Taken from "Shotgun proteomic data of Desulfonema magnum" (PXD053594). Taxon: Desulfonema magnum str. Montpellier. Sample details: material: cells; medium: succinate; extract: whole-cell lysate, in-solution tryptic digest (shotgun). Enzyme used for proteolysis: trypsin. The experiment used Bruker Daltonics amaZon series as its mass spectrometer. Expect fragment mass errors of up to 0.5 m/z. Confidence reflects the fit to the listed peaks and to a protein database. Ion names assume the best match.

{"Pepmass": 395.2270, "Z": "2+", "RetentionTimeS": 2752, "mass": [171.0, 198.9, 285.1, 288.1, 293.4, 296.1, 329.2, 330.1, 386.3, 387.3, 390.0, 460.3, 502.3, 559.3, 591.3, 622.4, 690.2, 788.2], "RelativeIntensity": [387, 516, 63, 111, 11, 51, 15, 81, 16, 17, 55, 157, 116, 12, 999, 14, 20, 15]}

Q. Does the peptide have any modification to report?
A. None to report.

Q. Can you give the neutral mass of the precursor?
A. That works out to 788.439 Da: (m/z − 1.00728) × 2.

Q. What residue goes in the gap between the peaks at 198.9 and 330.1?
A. Taking the difference yields 131.2, in agreement with methionine (M), residue mass 131.0.

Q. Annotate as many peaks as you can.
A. 288.1: y2 +LR; 460.3: y4 +GD; 591.3: y5 +M; 296.1: y5 2+; 690.2: y6 +V; 198.9: b2 +VV; 330.1: b3 +M; 502.3: b5 +GD; 171.0: a2

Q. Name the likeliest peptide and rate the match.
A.
1. VVMGDLR	0.99

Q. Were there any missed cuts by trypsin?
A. None.

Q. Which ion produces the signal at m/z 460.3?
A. The identity of the m/z 460.3 peak is y4: the last 4 residues (GDLR), charge 1+.

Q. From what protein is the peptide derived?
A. Uncharacterized protein (dnm_085790, A0A975BWI1), residues 59 to 65.

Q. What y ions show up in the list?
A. y2, y4, y5 and y6.